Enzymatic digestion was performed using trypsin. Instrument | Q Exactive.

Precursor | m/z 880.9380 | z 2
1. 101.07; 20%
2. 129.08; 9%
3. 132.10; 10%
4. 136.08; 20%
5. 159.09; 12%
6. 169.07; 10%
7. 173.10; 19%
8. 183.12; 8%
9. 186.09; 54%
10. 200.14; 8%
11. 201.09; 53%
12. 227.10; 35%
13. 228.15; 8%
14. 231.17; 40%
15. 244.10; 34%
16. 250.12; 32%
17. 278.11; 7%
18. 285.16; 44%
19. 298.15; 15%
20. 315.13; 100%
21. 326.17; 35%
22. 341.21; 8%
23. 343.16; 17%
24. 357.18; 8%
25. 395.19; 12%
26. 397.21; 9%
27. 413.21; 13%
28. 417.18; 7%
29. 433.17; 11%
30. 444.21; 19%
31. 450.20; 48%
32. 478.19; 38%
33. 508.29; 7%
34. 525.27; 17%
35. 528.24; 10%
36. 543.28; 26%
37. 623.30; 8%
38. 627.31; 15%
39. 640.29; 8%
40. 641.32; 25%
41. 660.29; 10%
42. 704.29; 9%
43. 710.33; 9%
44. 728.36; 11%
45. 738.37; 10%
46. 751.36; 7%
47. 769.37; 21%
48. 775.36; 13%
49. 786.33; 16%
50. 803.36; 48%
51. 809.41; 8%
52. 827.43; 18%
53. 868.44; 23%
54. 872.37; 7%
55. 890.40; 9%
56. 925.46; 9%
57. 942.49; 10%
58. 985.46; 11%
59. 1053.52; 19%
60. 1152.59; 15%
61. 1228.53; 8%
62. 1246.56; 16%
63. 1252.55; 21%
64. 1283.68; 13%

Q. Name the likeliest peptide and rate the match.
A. AENYPEVSIDQVGQVL (confidence 0.99)

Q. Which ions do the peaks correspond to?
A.
* 101.07 = immonium Q
* 132.10 = y1+
* 136.08 = immonium Y
* 231.17 = y2+
* 285.16 = int. QVG
* 315.13 = b3+
* 326.17 = int. PEV
* 357.18 = int. IDQ
* 444.21 = int. SIDQ
* 450.20 = a4+
* 478.19 = b4+
* 641.32 = int. PEVSID
* 704.29 = b6+
* 775.36 = a7+
* 786.33 = b7-NH3+
* 803.36 = b7+
* 872.37 = b8-H2O+
* 890.40 = b8+
* 985.46 = b9-H2O+
* 1246.56 = b11+
* 1283.68 = y12+

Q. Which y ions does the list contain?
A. y1, y2 and y12.

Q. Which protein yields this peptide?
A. Mucin-5B (MUC5B, Q9HC84), residues 1832 to 1847.

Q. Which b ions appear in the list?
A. b3, b4, b6, b7, b8 and b11.

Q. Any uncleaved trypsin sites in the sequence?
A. There are none.